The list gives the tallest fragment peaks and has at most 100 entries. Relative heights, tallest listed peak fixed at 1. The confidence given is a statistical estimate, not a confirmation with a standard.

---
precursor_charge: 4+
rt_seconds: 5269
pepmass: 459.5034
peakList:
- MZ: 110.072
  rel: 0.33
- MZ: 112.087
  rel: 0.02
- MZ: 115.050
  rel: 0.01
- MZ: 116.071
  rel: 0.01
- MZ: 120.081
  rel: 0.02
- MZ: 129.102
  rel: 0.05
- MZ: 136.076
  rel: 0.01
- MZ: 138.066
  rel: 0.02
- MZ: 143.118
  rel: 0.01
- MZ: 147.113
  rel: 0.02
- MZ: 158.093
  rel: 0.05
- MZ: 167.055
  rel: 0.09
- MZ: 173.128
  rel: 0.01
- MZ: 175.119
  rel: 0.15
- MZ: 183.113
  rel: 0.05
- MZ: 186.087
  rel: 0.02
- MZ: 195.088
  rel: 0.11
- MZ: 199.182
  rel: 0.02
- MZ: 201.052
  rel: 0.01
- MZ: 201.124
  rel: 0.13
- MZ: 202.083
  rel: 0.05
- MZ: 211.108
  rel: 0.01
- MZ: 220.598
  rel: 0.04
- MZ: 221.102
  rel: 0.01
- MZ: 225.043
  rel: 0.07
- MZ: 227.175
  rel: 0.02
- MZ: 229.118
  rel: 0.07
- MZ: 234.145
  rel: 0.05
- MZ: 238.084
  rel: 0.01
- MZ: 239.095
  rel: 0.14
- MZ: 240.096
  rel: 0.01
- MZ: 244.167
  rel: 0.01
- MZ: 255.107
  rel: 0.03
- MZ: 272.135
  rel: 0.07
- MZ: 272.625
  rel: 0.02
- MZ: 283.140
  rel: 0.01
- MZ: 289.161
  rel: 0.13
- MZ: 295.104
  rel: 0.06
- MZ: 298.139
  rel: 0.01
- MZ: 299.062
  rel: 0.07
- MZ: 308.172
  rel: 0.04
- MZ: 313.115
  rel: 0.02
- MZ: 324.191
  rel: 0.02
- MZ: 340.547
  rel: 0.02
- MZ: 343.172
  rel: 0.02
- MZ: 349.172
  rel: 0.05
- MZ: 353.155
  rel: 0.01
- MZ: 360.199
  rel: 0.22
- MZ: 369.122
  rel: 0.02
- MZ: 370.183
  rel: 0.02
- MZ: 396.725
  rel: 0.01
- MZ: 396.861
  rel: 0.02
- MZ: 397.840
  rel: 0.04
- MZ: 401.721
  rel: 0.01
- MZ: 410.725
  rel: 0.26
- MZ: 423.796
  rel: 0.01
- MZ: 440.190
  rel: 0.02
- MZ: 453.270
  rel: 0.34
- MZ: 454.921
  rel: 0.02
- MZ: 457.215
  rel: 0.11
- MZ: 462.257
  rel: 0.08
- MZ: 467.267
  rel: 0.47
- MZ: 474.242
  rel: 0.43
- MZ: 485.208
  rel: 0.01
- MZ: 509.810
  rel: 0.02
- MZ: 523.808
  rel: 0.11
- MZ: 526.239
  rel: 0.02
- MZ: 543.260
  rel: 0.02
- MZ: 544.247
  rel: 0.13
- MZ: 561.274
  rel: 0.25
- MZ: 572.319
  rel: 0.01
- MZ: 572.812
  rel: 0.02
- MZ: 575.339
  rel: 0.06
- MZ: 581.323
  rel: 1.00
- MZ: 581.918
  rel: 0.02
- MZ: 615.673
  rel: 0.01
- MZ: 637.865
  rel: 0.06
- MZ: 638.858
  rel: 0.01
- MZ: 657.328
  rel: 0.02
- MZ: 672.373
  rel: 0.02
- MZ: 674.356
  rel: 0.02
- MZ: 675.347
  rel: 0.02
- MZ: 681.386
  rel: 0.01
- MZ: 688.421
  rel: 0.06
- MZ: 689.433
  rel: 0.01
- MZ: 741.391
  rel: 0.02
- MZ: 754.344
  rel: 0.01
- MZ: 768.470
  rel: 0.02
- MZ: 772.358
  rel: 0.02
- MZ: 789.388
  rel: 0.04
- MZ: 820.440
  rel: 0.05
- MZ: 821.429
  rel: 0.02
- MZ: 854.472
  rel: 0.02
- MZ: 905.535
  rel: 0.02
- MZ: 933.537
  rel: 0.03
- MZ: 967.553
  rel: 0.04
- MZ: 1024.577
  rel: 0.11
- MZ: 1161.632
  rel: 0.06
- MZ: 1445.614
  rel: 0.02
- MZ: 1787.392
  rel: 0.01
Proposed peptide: HGILRENIIDLSNANR [very high]
PTMs: none
Formula: C77H131N27O25
Calculated monoisotopic mass: 1833.9809 Da
Intensity explained: 69%
Bond coverage: 11 of 15
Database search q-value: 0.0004
Measured neutral mass: 1833.984 Da
Assigned peaks: {"175.119": "y1", "289.161": "y2", "360.199": "y3", "474.242": "y4", "561.274": "y5", "674.356": "y6", "789.388": "y7", "195.088": "b2", "308.172": "b3", "820.440": "b7", "410.725": "b7 2+", "467.267": "b8 2+", "523.808": "b9 2+", "1161.632": "b10", "581.323": "b10 2+", "637.865": "b11 2+", "681.386": "b12 2+", "158.093": "y1-NH3", "272.135": "y2-NH3", "343.172": "y3-NH3", "457.215": "y4-NH3", "543.260": "y5-H2O", "544.247": "y5-NH3", "272.625": "y5-NH3 2+", "657.328": "y6-NH3", "772.358": "y7-NH3", "401.721": "b7-H2O 2+", "572.319": "b10-H2O 2+", "572.812": "b10-NH3 2+", "672.373": "b12-H2O 2+", "173.128": "int(LS-CO)", "183.113": "int(LS-H2O)", "186.087": "int(NA)", "199.182": "int(IL-CO)", "201.124": "int(LS)", "202.083": "int(SN)", "227.175": "int(IL)", "229.118": "int(ID)", "110.072": "immonium H", "112.087": "immonium R-NH3"}

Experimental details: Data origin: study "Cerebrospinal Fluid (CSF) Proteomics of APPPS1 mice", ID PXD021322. Species: Mus musculus. 5 µL CSF denatured in urea/thiourea, reduced with DTT, alkylated with IAA, digested with LysC and trypsin, desalted on C18 StageTips; label-free 270 min nanoLC on 50 cm PepMap C18, Q Exactive top-10 DDA, two technical replicates. Experimental condition: material: cerebrospinal fluid; time: adult. Digestion was done with trypsin. Peptides were fragmented with HCD and the spectra were recorded on Q Exactive.